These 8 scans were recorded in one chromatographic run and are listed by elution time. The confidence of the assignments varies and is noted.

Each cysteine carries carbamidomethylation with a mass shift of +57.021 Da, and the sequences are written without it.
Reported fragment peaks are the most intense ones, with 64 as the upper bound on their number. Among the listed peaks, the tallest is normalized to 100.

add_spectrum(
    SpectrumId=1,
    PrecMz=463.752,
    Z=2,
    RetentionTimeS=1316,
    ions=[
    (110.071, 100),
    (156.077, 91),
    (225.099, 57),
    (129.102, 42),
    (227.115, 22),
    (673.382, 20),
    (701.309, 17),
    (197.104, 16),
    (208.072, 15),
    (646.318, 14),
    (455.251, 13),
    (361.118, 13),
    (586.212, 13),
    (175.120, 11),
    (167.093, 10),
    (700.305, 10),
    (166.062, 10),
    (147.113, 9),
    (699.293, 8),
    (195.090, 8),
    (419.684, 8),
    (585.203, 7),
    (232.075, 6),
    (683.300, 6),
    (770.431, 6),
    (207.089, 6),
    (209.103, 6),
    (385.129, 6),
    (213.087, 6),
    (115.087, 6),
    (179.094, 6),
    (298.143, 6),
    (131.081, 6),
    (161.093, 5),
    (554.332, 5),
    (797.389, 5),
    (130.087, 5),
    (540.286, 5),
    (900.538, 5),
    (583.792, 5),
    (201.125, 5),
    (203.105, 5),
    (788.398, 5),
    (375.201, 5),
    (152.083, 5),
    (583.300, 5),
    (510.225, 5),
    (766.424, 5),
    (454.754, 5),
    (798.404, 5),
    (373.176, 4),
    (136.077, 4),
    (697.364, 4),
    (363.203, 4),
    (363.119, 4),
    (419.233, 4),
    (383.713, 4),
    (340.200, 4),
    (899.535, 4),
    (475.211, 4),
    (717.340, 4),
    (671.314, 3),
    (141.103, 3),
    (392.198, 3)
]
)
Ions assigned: 161.093 [y2 +AA], 373.176 [y4 +PD], 798.404 [y8], 554.332 [b5], 766.424 [b7 +PD], 383.713 [b7^2+], 419.233 [b8^2+ +A], 375.201 [b7-17^2+], 454.754 [precursor-18^2+], 455.251 [precursor-17^2+]
Peptide call: KKPEAPDAA (prob. 45%)

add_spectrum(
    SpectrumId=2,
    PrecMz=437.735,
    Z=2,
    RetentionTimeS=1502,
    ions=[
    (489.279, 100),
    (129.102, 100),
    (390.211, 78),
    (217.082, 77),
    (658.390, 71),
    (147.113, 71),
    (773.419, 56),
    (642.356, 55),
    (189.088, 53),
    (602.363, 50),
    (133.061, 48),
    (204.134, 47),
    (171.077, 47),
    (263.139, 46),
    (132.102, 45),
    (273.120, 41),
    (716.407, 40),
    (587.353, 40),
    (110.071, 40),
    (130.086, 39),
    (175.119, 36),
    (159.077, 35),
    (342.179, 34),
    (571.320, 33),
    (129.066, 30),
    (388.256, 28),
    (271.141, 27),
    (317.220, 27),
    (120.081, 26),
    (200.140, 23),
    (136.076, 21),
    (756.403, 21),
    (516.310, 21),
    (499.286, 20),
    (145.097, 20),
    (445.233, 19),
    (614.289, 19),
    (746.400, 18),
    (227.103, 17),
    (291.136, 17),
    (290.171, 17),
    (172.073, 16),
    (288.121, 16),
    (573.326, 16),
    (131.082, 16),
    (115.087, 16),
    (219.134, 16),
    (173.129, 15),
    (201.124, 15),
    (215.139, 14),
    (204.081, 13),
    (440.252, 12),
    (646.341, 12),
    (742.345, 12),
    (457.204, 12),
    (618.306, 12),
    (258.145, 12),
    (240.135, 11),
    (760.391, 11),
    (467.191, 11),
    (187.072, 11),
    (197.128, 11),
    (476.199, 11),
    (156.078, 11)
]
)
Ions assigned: 147.113 [y1 +K], 204.134 [y2 +G], 317.220 [y3 +I], 388.256 [y4 +A], 516.310 [y5 +Q], 587.353 [y6 +A], 658.390 [y7 +A], 773.419 [y8 +D], 217.082 [b2 +TD], 288.121 [b3 +A], 129.102 [y1-18], 130.086 [y1-17], 499.286 [y5-17], 189.088 [a2], 271.141 [int(AAQ)], 342.179 [int(AAQA)]
Peptide call: TDAAQAIGK (prob. 99%)
Formula: C36H63N11O14
Monoisotopic mass: 873.4556 Da
Matched intensity: 37%
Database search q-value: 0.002
Species: Danio rerio
Residues whose order the peaks leave open: none

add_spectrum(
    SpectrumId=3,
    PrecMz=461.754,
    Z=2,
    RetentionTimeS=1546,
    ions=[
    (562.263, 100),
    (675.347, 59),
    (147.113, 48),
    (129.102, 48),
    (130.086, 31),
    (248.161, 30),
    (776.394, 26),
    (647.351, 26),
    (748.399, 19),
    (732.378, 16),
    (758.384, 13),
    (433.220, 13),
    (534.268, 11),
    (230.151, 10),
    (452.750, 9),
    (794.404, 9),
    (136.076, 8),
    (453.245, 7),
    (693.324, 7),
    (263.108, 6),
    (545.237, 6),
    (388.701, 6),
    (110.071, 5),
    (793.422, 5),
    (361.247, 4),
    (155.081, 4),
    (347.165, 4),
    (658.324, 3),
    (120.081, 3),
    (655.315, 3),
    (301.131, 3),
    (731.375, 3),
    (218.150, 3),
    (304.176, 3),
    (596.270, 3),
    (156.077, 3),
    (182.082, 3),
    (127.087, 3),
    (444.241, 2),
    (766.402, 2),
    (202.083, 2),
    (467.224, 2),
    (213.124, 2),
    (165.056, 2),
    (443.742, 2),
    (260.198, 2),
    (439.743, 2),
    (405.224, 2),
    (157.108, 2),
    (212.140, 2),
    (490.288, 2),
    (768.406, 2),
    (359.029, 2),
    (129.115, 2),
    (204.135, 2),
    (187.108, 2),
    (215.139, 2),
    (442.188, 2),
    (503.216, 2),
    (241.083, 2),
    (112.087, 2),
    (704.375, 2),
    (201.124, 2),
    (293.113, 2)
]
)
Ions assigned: 147.113 [y1 +K], 248.161 [y2 +T], 361.247 [y3 +I], 490.288 [y4 +E], 766.402 [y6 +FE], 304.176 [b2 +RF], 433.220 [b3 +E], 562.263 [b4 +E], 675.347 [b5 +I], 776.394 [b6 +T], 388.701 [b6^2+], 129.102 [y1-18], 130.086 [y1-17], 230.151 [y2-18], 545.237 [b4-17], 658.324 [b5-17], 758.384 [b6-18], 129.115 [a1], 405.224 [a3], 534.268 [a4], 647.351 [a5], 748.399 [a6], 452.750 [precursor-18^2+], 453.245 [precursor-17^2+], 215.139 [int(IT)], 112.087 [immonium R-17], 120.081 [immonium F]
Peptide call: RFEEITK (prob. 99%)
Formula: C41H67N11O13
Monoisotopic mass: 921.4920 Da
Matched intensity: 79%
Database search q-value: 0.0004
Residues whose order the peaks leave open: none

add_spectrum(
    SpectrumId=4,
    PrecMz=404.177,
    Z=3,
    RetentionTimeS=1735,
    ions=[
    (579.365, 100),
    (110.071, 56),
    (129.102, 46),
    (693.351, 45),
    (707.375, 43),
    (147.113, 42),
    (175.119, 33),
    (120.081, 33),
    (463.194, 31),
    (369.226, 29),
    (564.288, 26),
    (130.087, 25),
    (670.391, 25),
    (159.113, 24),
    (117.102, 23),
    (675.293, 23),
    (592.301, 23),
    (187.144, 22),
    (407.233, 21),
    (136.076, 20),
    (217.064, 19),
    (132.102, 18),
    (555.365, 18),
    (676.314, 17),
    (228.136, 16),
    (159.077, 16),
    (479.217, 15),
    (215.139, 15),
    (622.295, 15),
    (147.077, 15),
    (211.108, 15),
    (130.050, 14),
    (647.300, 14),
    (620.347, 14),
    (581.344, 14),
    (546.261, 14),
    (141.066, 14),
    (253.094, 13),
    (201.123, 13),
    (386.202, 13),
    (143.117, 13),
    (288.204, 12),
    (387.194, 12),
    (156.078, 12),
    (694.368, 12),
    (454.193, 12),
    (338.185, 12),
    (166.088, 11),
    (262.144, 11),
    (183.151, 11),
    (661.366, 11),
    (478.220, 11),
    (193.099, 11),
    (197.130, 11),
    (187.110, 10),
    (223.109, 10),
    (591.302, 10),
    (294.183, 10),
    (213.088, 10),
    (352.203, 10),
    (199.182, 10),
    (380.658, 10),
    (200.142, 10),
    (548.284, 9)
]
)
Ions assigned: 166.088 [y1 +F], 223.109 [y2 +G], 463.194 [y8^2+], 454.193 [y8-18^2+], 143.117 [a2], 110.071 [immonium H], 120.081 [immonium F]
Peptide call: VADPDHDHTGF (prob. 40%)

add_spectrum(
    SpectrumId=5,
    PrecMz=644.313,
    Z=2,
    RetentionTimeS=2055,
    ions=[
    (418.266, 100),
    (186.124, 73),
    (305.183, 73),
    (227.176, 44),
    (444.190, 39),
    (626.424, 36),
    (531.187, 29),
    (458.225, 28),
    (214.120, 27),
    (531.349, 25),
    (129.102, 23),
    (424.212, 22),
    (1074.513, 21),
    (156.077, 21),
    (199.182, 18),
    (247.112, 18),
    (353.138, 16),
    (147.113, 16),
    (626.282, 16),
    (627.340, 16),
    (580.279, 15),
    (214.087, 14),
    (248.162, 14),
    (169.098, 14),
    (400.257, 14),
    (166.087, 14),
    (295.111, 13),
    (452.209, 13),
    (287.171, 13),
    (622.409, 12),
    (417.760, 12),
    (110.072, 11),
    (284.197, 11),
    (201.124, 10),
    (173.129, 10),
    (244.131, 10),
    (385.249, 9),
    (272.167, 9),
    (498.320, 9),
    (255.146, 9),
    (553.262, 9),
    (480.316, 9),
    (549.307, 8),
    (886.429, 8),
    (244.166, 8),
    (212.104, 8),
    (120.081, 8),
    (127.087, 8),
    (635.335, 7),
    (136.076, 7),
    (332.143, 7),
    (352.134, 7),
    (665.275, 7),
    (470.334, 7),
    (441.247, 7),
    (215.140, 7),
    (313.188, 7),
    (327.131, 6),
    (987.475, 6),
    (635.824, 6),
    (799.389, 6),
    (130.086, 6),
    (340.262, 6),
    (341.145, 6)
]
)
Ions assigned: 156.077 [y1 +H], 255.146 [y2 +V], 441.247 [y4 +SV], 799.389 [y8], 886.429 [y9 +S], 987.475 [y10 +T], 1074.513 [y11 +S], 214.120 [b2 +NV], 186.124 [a2], 110.072 [immonium H]
Peptide call: NVSTSTDAASVVH (prob. 90%)
Formula: C52H86N16O22
Monoisotopic mass: 1286.6103 Da
Matched intensity: 18%
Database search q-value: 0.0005
Species: Danio rerio
Residues whose order the peaks leave open: N1-V2, T6-A9, S10-V11

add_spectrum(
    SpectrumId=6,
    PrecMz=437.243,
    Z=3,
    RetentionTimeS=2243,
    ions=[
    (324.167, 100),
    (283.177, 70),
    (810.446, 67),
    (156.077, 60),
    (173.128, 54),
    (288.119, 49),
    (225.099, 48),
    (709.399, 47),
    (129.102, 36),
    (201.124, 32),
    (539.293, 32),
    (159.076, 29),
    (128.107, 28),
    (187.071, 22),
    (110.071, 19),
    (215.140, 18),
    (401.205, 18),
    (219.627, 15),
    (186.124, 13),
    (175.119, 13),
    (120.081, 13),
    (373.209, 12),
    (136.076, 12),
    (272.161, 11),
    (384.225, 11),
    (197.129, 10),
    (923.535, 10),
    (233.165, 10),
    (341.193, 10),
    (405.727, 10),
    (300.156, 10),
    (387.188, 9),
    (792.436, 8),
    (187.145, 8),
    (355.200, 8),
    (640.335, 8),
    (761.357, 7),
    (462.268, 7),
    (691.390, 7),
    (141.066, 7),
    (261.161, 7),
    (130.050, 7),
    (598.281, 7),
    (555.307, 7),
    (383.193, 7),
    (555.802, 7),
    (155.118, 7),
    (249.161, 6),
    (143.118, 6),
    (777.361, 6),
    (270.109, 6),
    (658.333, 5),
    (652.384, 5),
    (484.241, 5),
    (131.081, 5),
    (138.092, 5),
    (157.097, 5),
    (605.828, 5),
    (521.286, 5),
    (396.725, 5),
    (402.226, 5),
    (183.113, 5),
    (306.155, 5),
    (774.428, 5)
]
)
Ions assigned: 156.077 [y1 +H], 341.193 [y3 +GK], 219.627 [y4^2+ +P], 539.293 [y5 +T], 652.384 [y6 +L], 709.399 [y7 +G], 355.200 [y7^2+], 810.446 [y8 +T], 405.727 [y8^2+], 923.535 [y9 +I], 462.268 [y9^2+], 555.307 [y11^2+ +GE], 605.828 [y12^2+ +T], 201.124 [b2 +VT], 387.188 [b4 +GE], 658.333 [b7 +ITG], 324.167 [y3-17], 521.286 [y5-18], 691.390 [y7-18], 792.436 [y8-18], 396.725 [y8-18^2+], 183.113 [b2-18], 640.335 [b7-18], 173.128 [a2], 131.081 [int(TG-28)], 141.066 [int(TG-18)], 159.076 [int(TG)], 186.124 [int(GK)], 187.071 [int(GE)], 187.145 [int(IT-28)], 197.129 [int(IT-18)], 215.140 [int(IT)], 270.109 [int(TGE-18)], 272.161 [int(ITG)], 283.177 [int(PGK)], 288.119 [int(TGE)], 300.156 [int(GEI)], 373.209 [int(TGLT)], 384.225 [int(TPGK)], 401.205 [int(TGEI)], 110.071 [immonium H]
Peptide call: VTGEITGLTPGKH (prob. 99%)
Formula: C57H96N16O19
Monoisotopic mass: 1308.7038 Da
Matched intensity: 77%
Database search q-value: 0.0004
Species: Danio rerio
Residues whose order the peaks leave open: G3-E4, G11-K12

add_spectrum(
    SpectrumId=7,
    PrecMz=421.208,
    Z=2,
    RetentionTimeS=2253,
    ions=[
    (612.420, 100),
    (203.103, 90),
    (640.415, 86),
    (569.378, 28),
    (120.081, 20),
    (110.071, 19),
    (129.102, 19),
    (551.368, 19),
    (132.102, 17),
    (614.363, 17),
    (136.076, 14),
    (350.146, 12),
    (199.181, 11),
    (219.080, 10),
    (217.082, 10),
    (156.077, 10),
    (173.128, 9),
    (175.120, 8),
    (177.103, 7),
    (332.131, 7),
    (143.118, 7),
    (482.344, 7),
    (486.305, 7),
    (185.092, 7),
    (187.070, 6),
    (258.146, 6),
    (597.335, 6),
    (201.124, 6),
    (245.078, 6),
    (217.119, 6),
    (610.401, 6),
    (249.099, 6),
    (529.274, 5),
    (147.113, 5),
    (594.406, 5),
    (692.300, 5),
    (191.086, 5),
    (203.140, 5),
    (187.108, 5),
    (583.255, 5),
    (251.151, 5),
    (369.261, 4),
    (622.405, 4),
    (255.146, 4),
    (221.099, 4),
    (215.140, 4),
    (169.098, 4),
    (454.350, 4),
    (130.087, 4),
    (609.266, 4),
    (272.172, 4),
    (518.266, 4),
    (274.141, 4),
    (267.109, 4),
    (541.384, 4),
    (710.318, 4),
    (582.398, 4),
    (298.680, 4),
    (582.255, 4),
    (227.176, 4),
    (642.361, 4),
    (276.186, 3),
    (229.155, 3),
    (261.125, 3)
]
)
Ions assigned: 132.102 [y1 +L], 597.335 [y6], 245.078 [b2 +DE], 609.266 [b6], 710.318 [b7 +T], 215.140 [y2-18], 692.300 [b7-18], 217.082 [a2], 110.071 [immonium H]
Peptide call: DEIHGGTL (prob. 30%)

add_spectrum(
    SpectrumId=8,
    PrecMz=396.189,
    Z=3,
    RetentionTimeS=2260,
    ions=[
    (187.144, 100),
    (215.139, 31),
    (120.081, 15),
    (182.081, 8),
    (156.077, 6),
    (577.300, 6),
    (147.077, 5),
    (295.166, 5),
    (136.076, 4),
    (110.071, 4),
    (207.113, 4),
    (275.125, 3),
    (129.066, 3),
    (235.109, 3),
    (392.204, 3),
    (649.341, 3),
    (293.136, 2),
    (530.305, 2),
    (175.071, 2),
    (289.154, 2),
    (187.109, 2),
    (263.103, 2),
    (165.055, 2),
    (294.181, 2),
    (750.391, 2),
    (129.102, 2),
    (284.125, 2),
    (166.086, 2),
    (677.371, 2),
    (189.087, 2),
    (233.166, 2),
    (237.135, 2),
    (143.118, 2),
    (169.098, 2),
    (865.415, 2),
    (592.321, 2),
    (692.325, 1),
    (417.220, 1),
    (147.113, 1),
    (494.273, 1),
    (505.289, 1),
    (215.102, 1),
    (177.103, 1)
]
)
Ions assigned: 156.077 [y1 +H], 293.136 [y2 +H], 392.204 [y3 +V], 505.289 [y4 +I], 592.321 [y5 +S], 649.341 [y6 +G], 750.391 [y7 +T], 865.415 [y8 +D], 175.071 [b2 +SS], 275.125 [y2-18], 147.077 [a2], 110.071 [immonium H], 120.081 [immonium F]
Peptide call: SSFDTGSIVHH (prob. 99%)
Formula: C51H75N15O18
Monoisotopic mass: 1185.5415 Da
Matched intensity: 20%
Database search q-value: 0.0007
Species: Danio rerio
Residues whose order the peaks leave open: none

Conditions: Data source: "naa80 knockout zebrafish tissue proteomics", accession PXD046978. organism=Danio rerio. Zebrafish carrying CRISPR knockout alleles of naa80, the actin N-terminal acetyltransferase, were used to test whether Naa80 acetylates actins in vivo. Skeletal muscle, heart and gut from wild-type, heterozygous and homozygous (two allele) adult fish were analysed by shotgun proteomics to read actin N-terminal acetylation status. Recorded for this sample: material: gut; genotype: wild type. Proteolytic enzyme: trypsin. MS/MS on Orbitrap Exploris 480, fragmentation by HCD.